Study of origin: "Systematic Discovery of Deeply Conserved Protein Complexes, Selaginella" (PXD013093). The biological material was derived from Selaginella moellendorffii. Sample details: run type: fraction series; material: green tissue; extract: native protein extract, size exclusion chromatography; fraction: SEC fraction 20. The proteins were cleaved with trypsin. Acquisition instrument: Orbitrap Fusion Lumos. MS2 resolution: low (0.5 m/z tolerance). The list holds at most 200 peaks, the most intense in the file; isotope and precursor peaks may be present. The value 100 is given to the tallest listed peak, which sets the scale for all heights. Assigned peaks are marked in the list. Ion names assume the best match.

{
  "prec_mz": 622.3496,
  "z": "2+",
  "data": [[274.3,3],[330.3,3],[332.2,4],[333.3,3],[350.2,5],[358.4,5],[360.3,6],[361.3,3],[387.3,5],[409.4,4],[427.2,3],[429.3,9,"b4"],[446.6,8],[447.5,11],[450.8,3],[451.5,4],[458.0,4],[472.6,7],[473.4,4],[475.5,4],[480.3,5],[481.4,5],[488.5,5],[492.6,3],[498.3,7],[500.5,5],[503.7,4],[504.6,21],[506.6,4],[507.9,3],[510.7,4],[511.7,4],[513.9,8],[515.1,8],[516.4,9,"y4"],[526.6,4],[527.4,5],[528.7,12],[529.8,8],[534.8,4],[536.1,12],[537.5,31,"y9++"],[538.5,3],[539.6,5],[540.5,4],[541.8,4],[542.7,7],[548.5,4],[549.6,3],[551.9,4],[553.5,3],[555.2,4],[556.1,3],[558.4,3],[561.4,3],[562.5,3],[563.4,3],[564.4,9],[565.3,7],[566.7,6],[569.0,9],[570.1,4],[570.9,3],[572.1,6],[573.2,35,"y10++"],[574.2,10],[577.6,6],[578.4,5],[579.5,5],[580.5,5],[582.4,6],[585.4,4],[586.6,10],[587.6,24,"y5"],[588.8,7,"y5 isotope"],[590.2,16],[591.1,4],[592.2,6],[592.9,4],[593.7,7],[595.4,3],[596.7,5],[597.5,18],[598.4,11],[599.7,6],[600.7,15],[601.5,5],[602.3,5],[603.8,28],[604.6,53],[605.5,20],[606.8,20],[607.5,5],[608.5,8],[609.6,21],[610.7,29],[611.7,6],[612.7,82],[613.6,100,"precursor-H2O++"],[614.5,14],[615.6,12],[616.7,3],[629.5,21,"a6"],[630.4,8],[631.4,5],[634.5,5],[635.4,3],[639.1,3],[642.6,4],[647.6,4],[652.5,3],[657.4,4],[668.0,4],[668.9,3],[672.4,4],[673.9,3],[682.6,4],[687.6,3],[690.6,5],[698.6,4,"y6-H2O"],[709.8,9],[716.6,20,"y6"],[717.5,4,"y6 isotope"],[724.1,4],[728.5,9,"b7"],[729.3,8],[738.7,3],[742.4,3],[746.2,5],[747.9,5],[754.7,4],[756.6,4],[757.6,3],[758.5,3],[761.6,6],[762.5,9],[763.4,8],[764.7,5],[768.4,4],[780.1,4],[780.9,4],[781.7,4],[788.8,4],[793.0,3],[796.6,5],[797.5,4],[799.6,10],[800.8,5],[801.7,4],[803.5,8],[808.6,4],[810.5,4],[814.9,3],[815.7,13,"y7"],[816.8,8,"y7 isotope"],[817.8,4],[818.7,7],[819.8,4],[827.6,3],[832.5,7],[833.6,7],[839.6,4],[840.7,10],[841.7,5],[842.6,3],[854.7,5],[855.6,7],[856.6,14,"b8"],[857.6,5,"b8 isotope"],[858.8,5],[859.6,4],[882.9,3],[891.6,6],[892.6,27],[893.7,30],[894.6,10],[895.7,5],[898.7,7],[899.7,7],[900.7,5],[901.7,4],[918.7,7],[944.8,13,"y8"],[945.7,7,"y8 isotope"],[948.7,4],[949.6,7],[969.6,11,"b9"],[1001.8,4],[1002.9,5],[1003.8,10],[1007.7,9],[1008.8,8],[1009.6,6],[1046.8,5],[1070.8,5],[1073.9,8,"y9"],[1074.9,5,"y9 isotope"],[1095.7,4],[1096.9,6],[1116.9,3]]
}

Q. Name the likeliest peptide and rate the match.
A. VAEEVEAQLKK, 99%

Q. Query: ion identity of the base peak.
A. That's precursor-H2O++ at m/z 613.6, in other words the whole peptide after loss of water.

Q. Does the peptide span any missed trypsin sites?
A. It contains 1, located after K10.

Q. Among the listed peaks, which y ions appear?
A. y4, y5, y6, y7, y8, y9 and y10.

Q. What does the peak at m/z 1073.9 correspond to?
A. m/z 1073.9 is labelled y9, which refers to the last 9 residues (EEVEAQLKK), charge 1+.